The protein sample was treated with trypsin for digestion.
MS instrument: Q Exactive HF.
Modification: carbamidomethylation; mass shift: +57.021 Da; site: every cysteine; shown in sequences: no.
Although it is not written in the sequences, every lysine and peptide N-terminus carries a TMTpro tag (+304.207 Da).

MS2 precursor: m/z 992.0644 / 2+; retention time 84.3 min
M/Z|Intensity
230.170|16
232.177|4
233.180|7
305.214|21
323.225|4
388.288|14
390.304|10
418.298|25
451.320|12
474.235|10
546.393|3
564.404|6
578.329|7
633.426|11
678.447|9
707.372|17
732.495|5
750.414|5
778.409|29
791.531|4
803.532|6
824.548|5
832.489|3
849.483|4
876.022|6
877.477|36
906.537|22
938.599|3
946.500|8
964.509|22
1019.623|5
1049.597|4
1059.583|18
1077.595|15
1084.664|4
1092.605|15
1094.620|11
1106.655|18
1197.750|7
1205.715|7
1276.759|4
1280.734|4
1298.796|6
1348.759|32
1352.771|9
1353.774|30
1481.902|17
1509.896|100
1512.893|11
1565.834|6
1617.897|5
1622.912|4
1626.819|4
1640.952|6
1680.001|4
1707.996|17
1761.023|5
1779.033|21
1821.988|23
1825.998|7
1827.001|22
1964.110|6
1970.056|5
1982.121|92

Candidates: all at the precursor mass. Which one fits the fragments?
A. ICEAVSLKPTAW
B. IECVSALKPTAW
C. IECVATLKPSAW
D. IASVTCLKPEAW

A, ICEAVSLKPTAW. Matched b and y ions per candidate: 17 for A, 12 for B, 8 for C and 6 for D.

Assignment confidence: 99%
Peak identities:
  474.24 y4
  906.54 y5
  1019.62 y6
  1106.66 y7
  1205.72 y8
  1276.76 y9
  1565.83 y11
  418.30 b1
  578.33 b2
  707.37 b3
  778.41 b4
  877.48 b5
  964.51 b6
  1077.60 b7
  1509.90 b8
  1708.00 b10
  1779.03 b11
  946.50 b6-H2O
  1059.58 b7-H2O
  1761.02 b11-H2O
  390.30 a1
  750.41 a4
  849.48 a5
  1049.60 a7
  1481.90 a8
  1680.00 a10
  546.39 int LK
  633.43 int SLK
  732.50 int VSLK
  305.21 whole tag